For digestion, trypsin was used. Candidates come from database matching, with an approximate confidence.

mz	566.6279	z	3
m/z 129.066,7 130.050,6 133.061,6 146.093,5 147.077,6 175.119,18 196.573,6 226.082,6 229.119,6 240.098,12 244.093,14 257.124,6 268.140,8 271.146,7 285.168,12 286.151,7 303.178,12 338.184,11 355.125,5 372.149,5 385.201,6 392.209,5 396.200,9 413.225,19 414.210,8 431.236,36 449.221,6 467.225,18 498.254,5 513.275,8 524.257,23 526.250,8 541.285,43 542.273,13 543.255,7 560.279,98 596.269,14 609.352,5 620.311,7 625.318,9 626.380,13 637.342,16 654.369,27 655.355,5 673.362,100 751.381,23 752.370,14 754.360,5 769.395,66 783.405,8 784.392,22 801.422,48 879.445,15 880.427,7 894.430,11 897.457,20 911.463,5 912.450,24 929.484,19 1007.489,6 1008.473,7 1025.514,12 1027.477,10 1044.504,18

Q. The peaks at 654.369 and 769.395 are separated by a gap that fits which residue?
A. A gap of 115.026 fits aspartate (D), residue mass 115.027.

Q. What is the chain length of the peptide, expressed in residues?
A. It contains 13 residues.

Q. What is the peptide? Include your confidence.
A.
1. QRQQLDQQLEQQR (very strong)

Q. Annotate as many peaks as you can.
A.
673.362	y5
560.279	y4
769.395	b6
801.422	y6
541.285	b4
431.236	y3
654.369	b5
912.450	y7-NH3
751.381	b6-H2O
524.257	b4-NH3
784.392	y6-NH3
897.457	b7
929.484	y7
413.225	b3
175.119	y1
1044.504	y8
637.342	b5-NH3
879.445	b7-H2O
752.370	b6-NH3
244.093	DQ internal
542.273	y4-H2O
303.178	y2
1025.514	b8
285.168	b2
1027.477	y8-NH3
625.318	b10-H2O++
396.200	b3-NH3
268.140	b2-NH3
414.210	y3-NH3
783.405	y6-H2O
880.427	b7-NH3
543.255	y4-NH3
271.146	b4++
286.151	y2-NH3
229.119	LD internal
257.124	QQ internal
385.201	b6++
392.209	y6-H2O++
911.463	y7-H2O
372.149	DQQ internal
655.355	y5-H2O

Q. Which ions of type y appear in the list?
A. y1, y2, y3, y4, y5, y6, y7 and y8.

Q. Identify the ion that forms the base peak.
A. The peak at m/z 673.362 is y5: the last 5 residues (LEQQR), charge 1+.